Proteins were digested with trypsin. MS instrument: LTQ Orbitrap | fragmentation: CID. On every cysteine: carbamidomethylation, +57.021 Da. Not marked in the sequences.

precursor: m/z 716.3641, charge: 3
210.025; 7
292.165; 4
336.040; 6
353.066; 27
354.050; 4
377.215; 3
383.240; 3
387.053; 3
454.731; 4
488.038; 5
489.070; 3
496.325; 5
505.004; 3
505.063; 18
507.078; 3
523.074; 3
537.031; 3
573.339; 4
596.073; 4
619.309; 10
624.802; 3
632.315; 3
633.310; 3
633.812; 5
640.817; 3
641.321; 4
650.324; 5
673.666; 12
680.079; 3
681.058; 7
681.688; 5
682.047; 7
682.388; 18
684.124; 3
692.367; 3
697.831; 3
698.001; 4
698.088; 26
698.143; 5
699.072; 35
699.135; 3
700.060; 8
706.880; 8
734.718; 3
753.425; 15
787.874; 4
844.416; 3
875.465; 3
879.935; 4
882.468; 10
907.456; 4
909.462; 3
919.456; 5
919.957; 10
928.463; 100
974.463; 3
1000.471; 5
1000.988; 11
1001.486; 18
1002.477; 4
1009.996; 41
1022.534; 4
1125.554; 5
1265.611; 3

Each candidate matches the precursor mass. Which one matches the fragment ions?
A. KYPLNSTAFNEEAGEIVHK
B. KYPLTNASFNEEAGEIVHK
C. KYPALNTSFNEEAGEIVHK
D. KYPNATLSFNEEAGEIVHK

C fits best. Matches among the b and y ions: 17 for A, 17 for B, 20 for C and 17 for D.

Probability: 0.99
Peak labels:
- 928.463: y17(2+)
- 1009.996: y18(2+)
- 1001.486: y18-NH3(2+)
- 682.388: y6
- 753.425: y7
- 673.666: y18(3+)
- 1000.988: b18(2+)
- 882.468: y8
- 919.957: y17-NH3(2+)
- 619.309: y17(3+)
- 496.325: y4
- 919.456: y17-H2O(2+)
- 1125.554: y10
- 633.812: b11(2+)+i
- 879.935: y16(2+)
- 573.339: b5
- 1022.534: b9
- 787.874: y14(2+)
- 292.165: b2
- 383.240: y3
- 624.802: b11-NH3(2+)
- 697.831: b12(2+)
- 633.310: b11(2+)
- 377.215: y7(2+)
- 875.465: b8
- 1265.611: b11
- 844.416: y15(2+)